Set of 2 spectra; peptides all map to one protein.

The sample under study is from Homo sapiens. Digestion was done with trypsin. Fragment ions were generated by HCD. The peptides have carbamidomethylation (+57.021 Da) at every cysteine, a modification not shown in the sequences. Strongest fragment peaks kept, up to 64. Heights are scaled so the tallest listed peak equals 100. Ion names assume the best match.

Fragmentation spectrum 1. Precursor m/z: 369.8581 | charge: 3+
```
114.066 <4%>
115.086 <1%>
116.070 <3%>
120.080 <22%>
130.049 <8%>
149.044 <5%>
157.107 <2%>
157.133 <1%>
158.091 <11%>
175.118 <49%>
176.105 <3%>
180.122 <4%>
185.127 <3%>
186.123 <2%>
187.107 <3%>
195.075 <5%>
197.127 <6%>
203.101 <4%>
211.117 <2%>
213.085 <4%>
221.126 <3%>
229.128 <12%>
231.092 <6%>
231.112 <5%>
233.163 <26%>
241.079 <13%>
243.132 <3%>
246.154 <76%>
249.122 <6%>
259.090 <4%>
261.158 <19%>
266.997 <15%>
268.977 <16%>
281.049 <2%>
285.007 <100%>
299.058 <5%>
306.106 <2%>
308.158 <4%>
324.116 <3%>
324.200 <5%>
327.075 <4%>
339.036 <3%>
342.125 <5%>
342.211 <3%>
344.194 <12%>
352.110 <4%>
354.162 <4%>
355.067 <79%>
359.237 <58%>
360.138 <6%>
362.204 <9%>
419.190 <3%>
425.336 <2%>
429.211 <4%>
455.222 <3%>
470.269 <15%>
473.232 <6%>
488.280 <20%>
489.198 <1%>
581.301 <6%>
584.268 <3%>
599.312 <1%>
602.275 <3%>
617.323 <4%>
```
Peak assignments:
m/z 120.080: F immonium
m/z 157.107: y1-H2O
m/z 157.133: int. LA-CO
m/z 158.091: y1-NH3
m/z 175.118: y1
m/z 180.122: y3++
m/z 185.127: int. LA
m/z 221.126: int. FT-CO
m/z 229.128: y2-NH3
m/z 231.112: int. FT-H2O
m/z 233.163: a2
m/z 241.079: int. EE-H2O
m/z 243.132: int. EL
m/z 246.154: y2
m/z 249.122: int. FT
m/z 259.090: int. EE
m/z 261.158: b2
m/z 342.125: int. TEE-H2O
m/z 342.211: y3-NH3
m/z 344.194: b3-H2O
m/z 359.237: y3
m/z 360.138: int. TEE
m/z 362.204: b3
m/z 470.269: y4-H2O
m/z 473.232: b4-H2O
m/z 488.280: y4
m/z 599.312: y5-H2O
m/z 602.275: b5-H2O
m/z 617.323: y5
Match: LFTEEELAR
Probability: 99%

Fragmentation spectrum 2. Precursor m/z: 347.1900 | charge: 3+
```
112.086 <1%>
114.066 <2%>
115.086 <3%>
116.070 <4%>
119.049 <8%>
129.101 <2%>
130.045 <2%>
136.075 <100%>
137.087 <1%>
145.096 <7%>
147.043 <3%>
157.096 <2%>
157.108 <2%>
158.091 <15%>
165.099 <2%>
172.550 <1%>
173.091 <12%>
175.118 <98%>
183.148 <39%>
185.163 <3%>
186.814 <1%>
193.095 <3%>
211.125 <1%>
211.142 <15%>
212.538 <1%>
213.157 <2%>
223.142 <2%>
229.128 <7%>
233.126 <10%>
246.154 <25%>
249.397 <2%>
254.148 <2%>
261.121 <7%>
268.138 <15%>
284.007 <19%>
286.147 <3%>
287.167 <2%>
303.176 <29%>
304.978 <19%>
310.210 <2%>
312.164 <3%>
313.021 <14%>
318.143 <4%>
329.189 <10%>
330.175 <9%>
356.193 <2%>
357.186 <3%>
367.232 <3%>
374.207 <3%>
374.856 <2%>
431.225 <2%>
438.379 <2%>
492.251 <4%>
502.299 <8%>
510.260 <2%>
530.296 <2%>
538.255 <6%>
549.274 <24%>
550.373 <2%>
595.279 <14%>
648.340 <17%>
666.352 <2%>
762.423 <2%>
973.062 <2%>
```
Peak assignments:
m/z 112.086: R-NH3 immonium
m/z 129.101: int. VG-CO
m/z 136.075: Y immonium
m/z 145.096: int. TA-CO
m/z 157.096: int. VG
m/z 157.108: y1-H2O
m/z 158.091: y1-NH3
m/z 165.099: y3-H2O++
m/z 173.091: int. TA
m/z 175.118: y1
m/z 183.148: int. PI-CO
m/z 185.163: int. IV-CO
m/z 211.142: int. PI
m/z 213.157: int. IV
m/z 229.128: y2-NH3
m/z 233.126: a2
m/z 246.154: y2
m/z 261.121: b2
m/z 310.210: int. PIV
m/z 329.189: y3-H2O
m/z 330.175: y3-NH3
m/z 356.193: b3-H2O
m/z 367.232: int. PIVG
m/z 374.207: b3
m/z 492.251: y4-H2O
m/z 502.299: a5
m/z 510.260: y4
m/z 530.296: b5
m/z 549.274: y5-H2O
m/z 648.340: y6-H2O
m/z 666.352: y6
Match: YPIVGYTAR
Probability: 90%

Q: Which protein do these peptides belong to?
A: Neudesin (NENF, Q9UMX5).

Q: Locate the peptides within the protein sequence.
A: LFTEEELAR (46-54), YPIVGYTAR (137-145).

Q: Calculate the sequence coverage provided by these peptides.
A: A total of 18 of 172 residues (10%).